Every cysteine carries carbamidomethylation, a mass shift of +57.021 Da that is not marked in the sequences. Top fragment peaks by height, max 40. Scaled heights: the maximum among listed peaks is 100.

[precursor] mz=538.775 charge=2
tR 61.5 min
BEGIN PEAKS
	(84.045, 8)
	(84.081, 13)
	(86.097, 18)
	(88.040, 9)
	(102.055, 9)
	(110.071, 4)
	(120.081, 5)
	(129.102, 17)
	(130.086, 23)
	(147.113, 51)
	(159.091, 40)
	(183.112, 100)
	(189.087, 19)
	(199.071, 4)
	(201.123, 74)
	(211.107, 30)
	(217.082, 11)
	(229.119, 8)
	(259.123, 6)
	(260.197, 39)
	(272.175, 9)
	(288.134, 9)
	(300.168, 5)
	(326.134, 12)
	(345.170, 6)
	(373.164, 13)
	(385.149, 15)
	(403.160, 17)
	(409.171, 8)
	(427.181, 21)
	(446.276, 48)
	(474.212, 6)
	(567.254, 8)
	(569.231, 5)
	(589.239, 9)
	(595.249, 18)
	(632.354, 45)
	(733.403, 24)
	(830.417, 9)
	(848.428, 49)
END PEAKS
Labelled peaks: 147.113 is y1; 260.197 is y2; 446.276 is y3; 632.354 is y4; 733.403 is y5; 848.428 is y6; 229.119 is b2; 129.102 is y1-H2O; 130.086 is y1-NH3; 830.417 is y6-H2O; 211.107 is b2-H2O; 326.134 is b3-H2O; 427.181 is b4-H2O; 102.055 is a1; 201.123 is a2; 189.087 is int. DT-CO; 199.071 is int. DT-H2O; 217.082 is int. DT; 272.175 is int. WL-CO; 288.134 is int. TW; 300.168 is int. WL; 345.170 is int. WW-CO; 373.164 is int. WW; 385.149 is int. DTW-H2O; 403.160 is int. DTW; 474.212 is int. TWW; 589.239 is int. DTWW; 84.045 is imm(E-H2O); 84.081 is imm(K-NH3); 86.097 is imm(L/I); 88.040 is imm(D); 159.091 is imm(W)
Top candidate: EVDTWWLK (confidence 99%)
Modified residues: none | Chemical formula: C52H73N11O14 | Intensity explained: 81% | Backbone bonds with an ion: 6 of 7 | Protein: Ataxin-10 homolog (SMACR_06133, A0A8S8ZJJ3) | Location: 345-352 | Neutral mass: 1075.535 Da

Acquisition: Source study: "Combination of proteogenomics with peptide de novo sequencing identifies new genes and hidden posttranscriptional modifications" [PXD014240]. This one is from Sordaria macrospora. Protease: trypsin.